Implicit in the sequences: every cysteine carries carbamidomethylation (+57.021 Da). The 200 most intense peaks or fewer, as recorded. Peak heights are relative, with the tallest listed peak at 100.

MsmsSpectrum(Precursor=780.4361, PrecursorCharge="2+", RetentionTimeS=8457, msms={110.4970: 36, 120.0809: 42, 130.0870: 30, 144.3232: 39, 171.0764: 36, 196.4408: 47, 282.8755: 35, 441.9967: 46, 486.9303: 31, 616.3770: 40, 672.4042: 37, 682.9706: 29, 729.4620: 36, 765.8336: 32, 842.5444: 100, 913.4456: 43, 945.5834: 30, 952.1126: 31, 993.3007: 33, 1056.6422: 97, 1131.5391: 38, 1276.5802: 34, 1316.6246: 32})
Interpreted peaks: 616.3770 (y5) | 729.4620 (y6 +L) | 842.5444 (y7 +L) | 1056.6422 (y9 +DV) | 672.4042 (y12^2 +TSV)
Proposed peptides:
#1 ESTSVDVLLTNLIR | probable
Modifications: none; Molecular formula: C67H118N18O24; Precursor error: +0.6 ppm; Share of listed intensity explained: 32%; Backbone bonds with an ion: 5 of 13; Stretches of unproven order: E1-S2, T3-V5, D6-V7, T10-R14

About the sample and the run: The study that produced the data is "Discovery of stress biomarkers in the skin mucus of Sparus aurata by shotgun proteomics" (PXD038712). In terms of species, the sample is from Sparus aurata. Recorded for this sample: material: skin mucus; treatment: hypoxia. Protease: trypsin. The mass spectrometer used for acquisition was Q Exactive.